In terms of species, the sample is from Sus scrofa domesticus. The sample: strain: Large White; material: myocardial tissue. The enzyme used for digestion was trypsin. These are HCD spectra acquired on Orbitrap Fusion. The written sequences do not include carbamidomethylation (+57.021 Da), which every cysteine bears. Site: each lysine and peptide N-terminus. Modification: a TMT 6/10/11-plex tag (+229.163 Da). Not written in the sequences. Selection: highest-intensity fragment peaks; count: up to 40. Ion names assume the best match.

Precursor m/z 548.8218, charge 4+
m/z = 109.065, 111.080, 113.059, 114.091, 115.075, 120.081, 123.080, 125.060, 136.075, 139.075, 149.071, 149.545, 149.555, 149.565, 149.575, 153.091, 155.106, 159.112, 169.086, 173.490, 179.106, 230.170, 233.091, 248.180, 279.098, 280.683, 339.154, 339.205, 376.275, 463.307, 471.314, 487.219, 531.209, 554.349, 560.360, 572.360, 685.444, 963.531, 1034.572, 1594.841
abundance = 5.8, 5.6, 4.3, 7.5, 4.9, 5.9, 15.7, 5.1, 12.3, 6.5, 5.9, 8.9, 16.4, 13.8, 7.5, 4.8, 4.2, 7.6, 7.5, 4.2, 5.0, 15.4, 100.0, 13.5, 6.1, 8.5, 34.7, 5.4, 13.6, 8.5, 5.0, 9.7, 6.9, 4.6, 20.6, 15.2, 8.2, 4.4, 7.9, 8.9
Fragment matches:
136.075 → immonium Y
230.170 → tag ion
280.683 → y3++
376.275 → y1+
463.307 → y2+
471.314 → b2+
554.349 → b3-H2O+
560.360 → y3+
572.360 → b3+
685.444 → b4+
963.531 → b6+
1034.572 → b7+
Putative peptide: LQTLYDALISVADPSK
Match probability: 99%
Elemental formula: C94[13C]8H168N20[15N]2O30
Error: +3.4 ppm
Share of listed intensity explained: 27%
Cleavages seen: 8 of 15
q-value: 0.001
Neutral mass: 2191.258 Da